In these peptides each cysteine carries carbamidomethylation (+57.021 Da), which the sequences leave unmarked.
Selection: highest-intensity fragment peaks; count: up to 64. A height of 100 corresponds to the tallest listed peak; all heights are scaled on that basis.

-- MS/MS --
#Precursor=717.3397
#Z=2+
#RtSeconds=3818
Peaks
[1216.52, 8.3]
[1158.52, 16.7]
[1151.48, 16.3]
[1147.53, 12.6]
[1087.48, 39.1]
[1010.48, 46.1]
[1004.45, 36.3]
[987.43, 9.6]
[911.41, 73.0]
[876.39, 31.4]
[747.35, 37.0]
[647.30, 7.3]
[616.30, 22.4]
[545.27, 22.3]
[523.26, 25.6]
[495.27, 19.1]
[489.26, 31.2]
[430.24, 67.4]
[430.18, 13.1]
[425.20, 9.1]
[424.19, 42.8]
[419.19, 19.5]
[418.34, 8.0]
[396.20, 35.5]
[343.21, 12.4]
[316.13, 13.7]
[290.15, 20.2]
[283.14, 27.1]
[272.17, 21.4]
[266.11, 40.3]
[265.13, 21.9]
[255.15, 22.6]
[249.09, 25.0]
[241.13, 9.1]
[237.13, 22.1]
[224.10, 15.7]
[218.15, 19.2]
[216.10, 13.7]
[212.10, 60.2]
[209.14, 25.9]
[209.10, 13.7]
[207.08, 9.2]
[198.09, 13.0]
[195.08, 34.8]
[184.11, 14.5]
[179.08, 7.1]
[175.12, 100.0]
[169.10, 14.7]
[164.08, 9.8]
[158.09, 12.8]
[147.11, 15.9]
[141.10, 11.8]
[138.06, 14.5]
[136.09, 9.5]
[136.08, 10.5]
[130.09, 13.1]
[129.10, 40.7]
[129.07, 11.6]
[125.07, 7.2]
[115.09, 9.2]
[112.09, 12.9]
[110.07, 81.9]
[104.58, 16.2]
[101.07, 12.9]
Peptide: AGSAHVYTLDEDR
How sure: very strong
Intensity explained: 38%
Bonds covered: 9 of 12
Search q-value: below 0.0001
Neutral mass: 1432.665 Da
Peaks accounted for: y1 = 175.12, imm. H = 110.07, y7 = 911.41, y8 = 1010.48, b5 = 424.19, a5 = 396.20, b6 = 523.26, y2 = 290.15, y3 = 419.19, a6 = 495.27, b3 = 216.10, b3-H2O = 198.09, a2 = 101.07, imm. R-NH3 = 112.09, y1-NH3 = 158.09, y9 = 1147.53, b2 = 129.07, imm. Y = 136.08, y5 = 647.30
Likely interfering peptide: NPAM(ox)QEMADSAPR (2+), giving b2 = 212.10, y2 = 272.17, b3 = 283.14, y3 = 343.21, b4 = 430.18, y4 = 430.24, y5 = 545.27, y6 = 616.30, y7 = 747.35, y8 = 876.39, y9 = 1004.45, y10 = 1151.48

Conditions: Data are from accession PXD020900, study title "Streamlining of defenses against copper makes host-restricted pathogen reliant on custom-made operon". Biological source: Bordetella bronchiseptica. Sample conditions: material: cells; medium: Stainer-Scholte medium. Digest: trypsin. These spectra were measured on Q Exactive.